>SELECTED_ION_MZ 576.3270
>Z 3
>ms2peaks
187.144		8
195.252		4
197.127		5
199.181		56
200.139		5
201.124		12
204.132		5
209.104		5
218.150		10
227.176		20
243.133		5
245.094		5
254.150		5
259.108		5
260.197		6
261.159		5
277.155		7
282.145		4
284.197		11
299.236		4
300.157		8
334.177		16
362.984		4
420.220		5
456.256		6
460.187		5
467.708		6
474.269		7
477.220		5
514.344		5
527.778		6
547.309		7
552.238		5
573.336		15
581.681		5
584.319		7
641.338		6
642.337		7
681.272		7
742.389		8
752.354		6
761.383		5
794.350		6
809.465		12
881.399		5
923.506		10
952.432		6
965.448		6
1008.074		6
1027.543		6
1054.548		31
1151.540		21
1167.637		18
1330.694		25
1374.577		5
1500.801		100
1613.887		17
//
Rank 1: LLGLYLMNHVVQQAK
P(correct): 99%
Theoretical neutral mass: 1725.9600 Da
Share of listed intensity explained: 65%
Protein: Regulator of Ty1 transposition protein 103 (RTT103, Q05543)
Taxon: Saccharomyces cerevisiae
Observed mass: 1725.959 Da
Order not shown by the fragments: H9-V10, A14-K15
Matched peaks:
| m/z | ion |
|---|---|
| 199.181 | a2 |
| 200.139 | y2-H2O |
| 201.124 | y2-NH3 |
| 218.150 | y2 |
| 227.176 | b2 |
| 277.155 | int(LY) |
| 284.197 | b3 |
| 334.177 | int(GLY) |
| 456.256 | y4-H2O |
| 474.269 | y4 |
| 527.778 | y9++ |
| 573.336 | y5 |
| 584.319 | y10++ |
| 742.389 | y13-NH3++ |
| 809.465 | y7 |
| 923.506 | y8 |
| 1054.548 | y9 |
| 1167.637 | y10 |
| 1330.694 | y11 |
| 1500.801 | y13 |
| 1613.887 | y14 |

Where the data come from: Material from Saccharomyces cerevisiae was analysed. Recorded for this sample: material: affinity pull-down eluate. Proteins were proteolysed with trypsin. Instrument | Orbitrap Fusion Lumos. Fragments with a clear isotope pattern were recalculated as singly charged ions.